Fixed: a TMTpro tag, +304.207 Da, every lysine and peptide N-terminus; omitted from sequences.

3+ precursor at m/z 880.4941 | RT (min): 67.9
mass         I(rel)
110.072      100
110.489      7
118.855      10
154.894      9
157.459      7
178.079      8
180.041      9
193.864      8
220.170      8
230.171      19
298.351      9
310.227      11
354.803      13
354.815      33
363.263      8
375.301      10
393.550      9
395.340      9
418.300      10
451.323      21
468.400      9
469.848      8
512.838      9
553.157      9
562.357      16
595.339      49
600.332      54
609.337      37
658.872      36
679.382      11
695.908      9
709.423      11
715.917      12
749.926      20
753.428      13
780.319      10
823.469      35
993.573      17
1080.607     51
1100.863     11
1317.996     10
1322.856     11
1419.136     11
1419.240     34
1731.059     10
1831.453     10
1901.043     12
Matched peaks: 110.07 -> immonium H; 451.32 -> y(1); 562.36 -> b(3); 600.33 -> b(9)-H2O^2+; 609.34 -> b(9)^2+; 658.87 -> b(10)^2+; 679.38 -> y(3)-NH3; 709.42 -> b(4); 749.93 -> b(12)-H2O^2+; 753.43 -> y(4); 823.47 -> b(5); 993.57 -> b(7); 1080.61 -> b(8)
First choice: GSIFNLGSHVLSLEQGNMK
Posterior probability: 0.99
Mods: only the fixed ones; Molecular formula: C104[13C]14H193N27[15N]4O34S; Monoisotopic mass: 2638.4398 Da; Precursor mass error: +7.8 ppm; Matched intensity: 50%; Taxon: Mus musculus

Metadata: This sample is of Mus musculus origin. Sample details: run type: fraction series; material: white adipose tissue; fraction: basic pH reverse phase fraction 12. Protein digestion was performed with trypsin. Mass spectrometer Q Exactive HF, fragmentation HCD.